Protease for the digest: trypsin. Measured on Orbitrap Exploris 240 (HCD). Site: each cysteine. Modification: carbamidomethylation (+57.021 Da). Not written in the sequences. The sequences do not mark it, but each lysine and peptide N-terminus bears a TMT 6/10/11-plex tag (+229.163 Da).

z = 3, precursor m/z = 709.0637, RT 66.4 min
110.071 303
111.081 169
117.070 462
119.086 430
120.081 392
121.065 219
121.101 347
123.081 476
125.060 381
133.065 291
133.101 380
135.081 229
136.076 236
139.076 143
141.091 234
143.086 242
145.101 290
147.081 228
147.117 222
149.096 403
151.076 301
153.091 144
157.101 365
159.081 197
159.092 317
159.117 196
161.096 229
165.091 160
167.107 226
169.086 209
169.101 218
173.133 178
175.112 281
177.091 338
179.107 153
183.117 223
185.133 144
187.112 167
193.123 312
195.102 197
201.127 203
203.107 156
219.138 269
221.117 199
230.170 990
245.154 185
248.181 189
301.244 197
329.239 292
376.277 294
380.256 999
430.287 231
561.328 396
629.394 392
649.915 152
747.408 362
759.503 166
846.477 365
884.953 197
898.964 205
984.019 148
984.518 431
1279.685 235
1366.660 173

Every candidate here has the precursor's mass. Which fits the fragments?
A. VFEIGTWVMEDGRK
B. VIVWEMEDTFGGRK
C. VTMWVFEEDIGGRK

The answer is C, VTMWVFEEDIGGRK. Matched b and y ions per candidate: 3 for A, 3 for B and 11 for C.

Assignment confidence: near certain, 99%
Explained peaks:
- 120.081: imm(F)
- 159.092: imm(W)
- 230.170: tag ion
- 301.244: a1
- 329.239: b1
- 376.277: y1
- 380.256: y5^2
- 430.287: b2
- 561.328: b3
- 629.394: y4-17
- 747.408: b4
- 759.503: y5
- 846.477: b5
- 898.964: y13^2
- 1279.685: y9
- 1366.660: b9